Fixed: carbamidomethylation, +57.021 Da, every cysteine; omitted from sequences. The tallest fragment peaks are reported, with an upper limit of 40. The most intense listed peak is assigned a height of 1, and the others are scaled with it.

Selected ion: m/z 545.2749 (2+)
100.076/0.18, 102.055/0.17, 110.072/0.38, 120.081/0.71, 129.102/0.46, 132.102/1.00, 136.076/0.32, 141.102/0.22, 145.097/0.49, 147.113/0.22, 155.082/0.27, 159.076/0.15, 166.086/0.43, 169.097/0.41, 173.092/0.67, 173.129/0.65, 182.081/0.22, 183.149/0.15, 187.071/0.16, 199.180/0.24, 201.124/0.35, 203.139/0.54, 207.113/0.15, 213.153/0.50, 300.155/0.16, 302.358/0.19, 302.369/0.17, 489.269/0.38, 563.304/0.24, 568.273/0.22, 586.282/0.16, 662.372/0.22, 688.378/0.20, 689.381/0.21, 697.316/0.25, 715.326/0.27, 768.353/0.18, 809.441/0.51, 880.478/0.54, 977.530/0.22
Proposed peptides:
1. ATGGADIEATAL (90%)
Precursor error: +0.3 ppm
Explained intensity: 33%
Bond coverage: 5 of 11
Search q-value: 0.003
Measured neutral mass: 1088.535 Da
Specificity: one end was not made by the enzyme
Fragment annotation:
132.102	y1
203.139	y2
173.092	b2
586.282	b7
715.326	b8
155.082	b2-H2O
568.273	b7-H2O
697.316	b8-H2O
768.353	b9-H2O
145.097	a2
300.155	internal ADI
102.055	immonium E

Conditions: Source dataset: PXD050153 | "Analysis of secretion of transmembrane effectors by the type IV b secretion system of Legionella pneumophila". The sample is from Legionella pneumophila. Digestion of the proteins employed trypsin. Fragmentation was carried out by HCD, with Q Exactive as the instrument.